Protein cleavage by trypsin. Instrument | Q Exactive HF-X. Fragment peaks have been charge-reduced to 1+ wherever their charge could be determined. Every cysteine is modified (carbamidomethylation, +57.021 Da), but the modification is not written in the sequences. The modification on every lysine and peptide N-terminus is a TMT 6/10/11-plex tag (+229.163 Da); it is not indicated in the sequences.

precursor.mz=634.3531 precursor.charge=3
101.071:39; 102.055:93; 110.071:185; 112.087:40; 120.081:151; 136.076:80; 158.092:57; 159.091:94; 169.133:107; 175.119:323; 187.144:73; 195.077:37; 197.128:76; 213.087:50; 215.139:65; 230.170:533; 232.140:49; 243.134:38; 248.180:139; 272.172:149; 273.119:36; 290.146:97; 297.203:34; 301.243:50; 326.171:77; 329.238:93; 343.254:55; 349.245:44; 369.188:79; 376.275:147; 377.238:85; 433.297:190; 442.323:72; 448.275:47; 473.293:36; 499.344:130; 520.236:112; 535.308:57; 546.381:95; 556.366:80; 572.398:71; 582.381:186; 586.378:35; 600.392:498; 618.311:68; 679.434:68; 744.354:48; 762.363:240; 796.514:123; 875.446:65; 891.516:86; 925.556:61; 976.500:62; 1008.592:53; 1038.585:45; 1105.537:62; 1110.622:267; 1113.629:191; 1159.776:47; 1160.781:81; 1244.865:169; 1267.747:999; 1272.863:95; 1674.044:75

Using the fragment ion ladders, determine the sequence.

For precursor m/z 634.3531 and charge 3+: neutral mass 1900.037 Da.

y series, C-terminal residue first, counted from water plus a proton (19.018):
y1 175.119: +156.101 = R
y2 290.146: +115.027 = D
y4 520.236: +230.090 = a gap that fits E + T, or M + V (order open)
y6 762.363: +242.127 = a gap that fits E + L/I (order open)
y7 875.446: +113.083 = L/I
y8 976.500: +101.054 = T
y9 1105.537: +129.037 = E
Intact peptide (MH+) less the final y ion: 795.51 = a stretch that the mass alone does not identify

The b-ion series, read from the N-terminus, with a start of 1.007 (one proton):
b1 329.238: +328.231 = V with the terminal +229.16
b2 442.323: +113.085 = L/I
b3 499.344: +57.021 = G
b4 600.392: +101.048 = T
b6 796.514: +196.122 = a gap that fits P + V (order open)
b7 925.556: +129.042 = E

Combined: VLGT[196.122 Da]ETL[242.127 Da][230.090 Da]DR. These steps give only the mass of each gap. I and L are not distinguished.

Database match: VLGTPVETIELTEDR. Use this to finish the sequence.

PV weighs 196.121, for the gap of 196.122.
EL weighs 242.127, for the gap of 242.127.
TE weighs 230.090, for the gap of 230.090.
Total: 1900.036 Da calculated, 1900.037 Da from the precursor.

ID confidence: 99%
Marked peaks:
  175.119 y1
  290.146 y2
  520.236 y4
  762.363 y6
  875.446 y7
  976.500 y8
  1105.537 y9
  329.238 b1
  442.323 b2
  499.344 b3
  600.392 b4
  796.514 b6
  925.556 b7
  158.092 y1-NH3
  273.119 y2-NH3
  744.354 y6-H2O
  582.381 b4-H2O
  679.434 b5-H2O
  1008.592 b8-H2O
  301.243 a1
  572.398 a4
  326.171 internal-PVE
  102.055 imm(E)
  112.087 imm(R-NH3)
  230.170 cleaved tag